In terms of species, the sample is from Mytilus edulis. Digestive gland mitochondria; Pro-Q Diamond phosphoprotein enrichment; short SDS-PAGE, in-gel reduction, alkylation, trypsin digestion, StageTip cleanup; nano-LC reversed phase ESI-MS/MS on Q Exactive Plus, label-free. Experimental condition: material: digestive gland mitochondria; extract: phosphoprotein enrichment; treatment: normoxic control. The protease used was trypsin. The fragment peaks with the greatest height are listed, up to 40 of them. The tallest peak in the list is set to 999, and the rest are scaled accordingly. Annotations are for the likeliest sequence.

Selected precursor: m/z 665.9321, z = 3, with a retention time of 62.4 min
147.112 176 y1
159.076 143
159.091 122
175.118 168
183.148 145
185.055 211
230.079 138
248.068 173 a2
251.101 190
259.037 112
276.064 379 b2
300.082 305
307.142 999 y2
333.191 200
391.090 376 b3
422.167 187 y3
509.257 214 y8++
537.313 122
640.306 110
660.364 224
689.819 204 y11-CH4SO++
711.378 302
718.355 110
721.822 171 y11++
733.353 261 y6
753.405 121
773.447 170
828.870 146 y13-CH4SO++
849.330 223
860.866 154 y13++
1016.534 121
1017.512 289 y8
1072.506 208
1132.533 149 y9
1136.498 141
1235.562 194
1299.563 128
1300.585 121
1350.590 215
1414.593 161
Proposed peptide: DC[+57.0215]DYYM[+15.9949]DQRPTIDC[+57.0215]K, confident
PTMs: carbamidomethylation on C2, oxidation on M6 and carbamidomethylation on C14; Molecular formula: C81H122N22O31S3; Monoisotopic mass: 1994.7808 Da; Error: -3.2 ppm; Intensity explained: 47%; Bonds covered: 9 of 14; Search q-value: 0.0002; Protein: Uncharacterized protein (MEDL_47722, A0A8S3TN38); Order not shown by the fragments: D1-C2, Y5-M6, Q8-R9, P10-I12